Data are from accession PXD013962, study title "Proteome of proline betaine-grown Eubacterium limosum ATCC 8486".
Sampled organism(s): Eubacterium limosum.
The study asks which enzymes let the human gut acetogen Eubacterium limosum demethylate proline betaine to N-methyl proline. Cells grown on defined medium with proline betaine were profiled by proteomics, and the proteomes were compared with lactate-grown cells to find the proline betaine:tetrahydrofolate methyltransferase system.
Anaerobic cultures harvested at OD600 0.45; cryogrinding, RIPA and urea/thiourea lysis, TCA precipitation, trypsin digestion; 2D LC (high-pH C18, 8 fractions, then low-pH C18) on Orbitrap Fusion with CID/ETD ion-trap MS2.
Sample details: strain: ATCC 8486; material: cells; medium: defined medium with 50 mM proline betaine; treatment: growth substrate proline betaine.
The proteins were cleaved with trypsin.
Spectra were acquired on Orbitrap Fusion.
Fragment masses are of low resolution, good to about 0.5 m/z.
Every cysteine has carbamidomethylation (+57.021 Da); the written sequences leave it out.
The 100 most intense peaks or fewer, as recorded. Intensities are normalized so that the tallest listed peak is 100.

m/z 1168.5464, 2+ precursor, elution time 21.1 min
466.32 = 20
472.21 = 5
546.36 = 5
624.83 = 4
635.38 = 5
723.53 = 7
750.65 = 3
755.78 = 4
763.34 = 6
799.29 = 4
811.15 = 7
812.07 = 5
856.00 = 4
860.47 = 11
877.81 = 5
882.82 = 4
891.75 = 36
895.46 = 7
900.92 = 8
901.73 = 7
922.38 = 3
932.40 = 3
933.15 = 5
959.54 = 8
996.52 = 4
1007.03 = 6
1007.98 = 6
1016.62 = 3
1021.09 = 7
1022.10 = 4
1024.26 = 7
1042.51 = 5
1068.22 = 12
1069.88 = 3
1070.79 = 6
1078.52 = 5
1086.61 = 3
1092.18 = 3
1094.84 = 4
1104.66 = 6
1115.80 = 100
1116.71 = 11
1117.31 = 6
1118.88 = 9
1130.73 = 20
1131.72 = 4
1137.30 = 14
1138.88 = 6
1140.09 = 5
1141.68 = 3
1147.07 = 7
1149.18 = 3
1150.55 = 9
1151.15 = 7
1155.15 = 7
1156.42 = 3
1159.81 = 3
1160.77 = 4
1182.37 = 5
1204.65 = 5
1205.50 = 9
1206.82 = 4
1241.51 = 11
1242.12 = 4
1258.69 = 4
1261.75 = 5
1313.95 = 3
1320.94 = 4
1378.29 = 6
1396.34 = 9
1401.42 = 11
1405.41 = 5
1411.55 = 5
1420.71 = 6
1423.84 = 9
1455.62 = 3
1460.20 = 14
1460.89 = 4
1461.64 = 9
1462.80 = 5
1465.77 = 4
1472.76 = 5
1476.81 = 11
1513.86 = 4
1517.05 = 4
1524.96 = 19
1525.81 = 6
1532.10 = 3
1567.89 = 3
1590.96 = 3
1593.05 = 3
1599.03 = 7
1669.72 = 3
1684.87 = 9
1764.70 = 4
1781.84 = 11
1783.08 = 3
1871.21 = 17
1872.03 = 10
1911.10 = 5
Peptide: IAQIEPCHEQNGVHAADGYAR
Confidence: near certain, 99%
Modified residues: only the fixed ones
Formula: C98H150N32O33S
Mass error: +0.8 ppm
Matched intensity: 23%
Backbone bonds with an ion: 9 of 20
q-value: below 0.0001
Measured neutral mass: 2335.078 Da
Order not fixed by the main ion series: I1-E5, P6-C7, H8-E9, A15-D17, G18-R21
Peak identities: 466.32 -> y4 | 723.53 -> y7 | 860.47 -> y8 | 891.75 -> y16(2+) | 959.54 -> y9 | 1016.62 -> y10 | 1078.52 -> b9 | 1130.73 -> y11 | 1131.72 -> y11 13C | 1258.69 -> y12 | 1476.81 -> b13 | 1524.96 -> y14 | 1525.81 -> y14 13C | 1684.87 -> b15 or y15 | 1781.84 -> y16